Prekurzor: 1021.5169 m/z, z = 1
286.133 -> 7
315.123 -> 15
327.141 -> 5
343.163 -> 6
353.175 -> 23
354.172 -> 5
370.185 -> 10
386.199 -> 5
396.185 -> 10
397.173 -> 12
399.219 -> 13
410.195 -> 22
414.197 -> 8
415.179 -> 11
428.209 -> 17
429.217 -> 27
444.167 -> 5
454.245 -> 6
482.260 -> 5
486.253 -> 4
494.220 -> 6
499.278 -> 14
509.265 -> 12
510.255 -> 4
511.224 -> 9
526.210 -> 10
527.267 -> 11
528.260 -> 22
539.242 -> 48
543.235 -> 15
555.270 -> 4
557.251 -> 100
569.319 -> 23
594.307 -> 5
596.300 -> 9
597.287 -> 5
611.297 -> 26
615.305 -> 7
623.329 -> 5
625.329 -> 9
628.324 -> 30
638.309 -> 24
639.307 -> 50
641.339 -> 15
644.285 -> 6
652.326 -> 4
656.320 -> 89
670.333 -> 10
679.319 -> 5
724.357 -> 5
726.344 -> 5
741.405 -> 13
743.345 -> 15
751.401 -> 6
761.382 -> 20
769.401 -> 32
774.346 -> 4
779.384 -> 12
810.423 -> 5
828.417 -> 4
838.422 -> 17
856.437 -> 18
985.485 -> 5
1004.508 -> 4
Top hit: EIQGEVLSF
Match confidence: 0.99
Also possible: nothing close
Modifications: none; Chemical formula: C46H72N10O16; Precursor error: -3.1 ppm; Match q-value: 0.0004; Species: Homo sapiens
Peak identities:
b5+: 557.251
b6+: 656.320
b5-H2O+: 539.242
b7+: 769.401
a6+: 628.324
b6-H2O+: 638.309
b4-H2O+: 410.195
y7-H2O+: 761.382
b8+: 856.437
b4+: 428.209
b8-H2O+: 838.422
internal QGE: 315.123
a7+: 741.405
internal GEVL: 399.219
y7+: 779.384
internal QGEV: 414.197
internal GEV: 286.133
y5+: 594.307

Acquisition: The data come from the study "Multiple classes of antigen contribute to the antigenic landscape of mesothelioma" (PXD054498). The specimen is from Homo sapiens. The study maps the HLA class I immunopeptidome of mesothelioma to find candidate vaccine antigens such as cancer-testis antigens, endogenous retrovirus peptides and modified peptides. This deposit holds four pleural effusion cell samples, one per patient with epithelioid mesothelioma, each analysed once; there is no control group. Conditions of this sample: material: pleural effusion cells; clinical group: epithelioid malignant pleural mesothelioma; extract: HLA class I peptides (W6/32 immunoprecipitation). The spectra come from peptides that were not subjected to protease digestion. For these measurements the instrument was Bruker Daltonics timsTOF series.